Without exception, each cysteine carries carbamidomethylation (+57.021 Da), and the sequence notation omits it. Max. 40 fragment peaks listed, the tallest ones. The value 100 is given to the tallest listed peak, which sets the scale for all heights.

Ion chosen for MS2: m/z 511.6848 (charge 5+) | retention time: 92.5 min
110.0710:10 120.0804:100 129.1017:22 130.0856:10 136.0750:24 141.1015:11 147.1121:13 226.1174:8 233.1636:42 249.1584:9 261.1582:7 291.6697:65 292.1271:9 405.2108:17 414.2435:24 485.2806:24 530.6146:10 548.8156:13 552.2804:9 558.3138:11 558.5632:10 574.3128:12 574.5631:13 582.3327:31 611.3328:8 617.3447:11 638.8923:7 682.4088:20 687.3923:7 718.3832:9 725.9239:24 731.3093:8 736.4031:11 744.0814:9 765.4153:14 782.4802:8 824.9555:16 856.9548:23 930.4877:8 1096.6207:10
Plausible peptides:
  LFSM(+15.99)DRPAGLSSSLRPLKPAAAPR (90%)
Modified residues: oxidation on M4; Chemical formula: C112H188N34O32S; Theoretical neutral mass: 2553.3850 Da; Precursor mass error: +1.0 ppm; Explained intensity: 55%; Order not fixed by the main ion series: L1-F2, D5-L10, S13-K18, A21-R24
Peaks accounted for: y4 414.2435, y5 485.2806, y6 582.3327, y6(2+) 291.6697, y12(2+) 638.8923, y13(2+) 682.4088, y14(2+) 725.9239, y20(3+) 687.3923, y21(3+) 736.4031, y22(3+) 765.4153, b2 261.1582, a2 233.1636, internal-PAG 226.1174, imm. F 120.0804

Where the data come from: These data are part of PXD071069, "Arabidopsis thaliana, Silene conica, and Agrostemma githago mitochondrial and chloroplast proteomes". Sample details: organism: Arabidopsis thaliana; strain: Col-0; material: purified chloroplasts from rosette leaves; time: about 9 weeks after sowing; medium: potting mix, short day (10 h light); extract: PreOmics iST lysis, S-trap tryptic digest. The digestion used trypsin. Mass spectrometer Q Exactive HF, fragmentation HCD.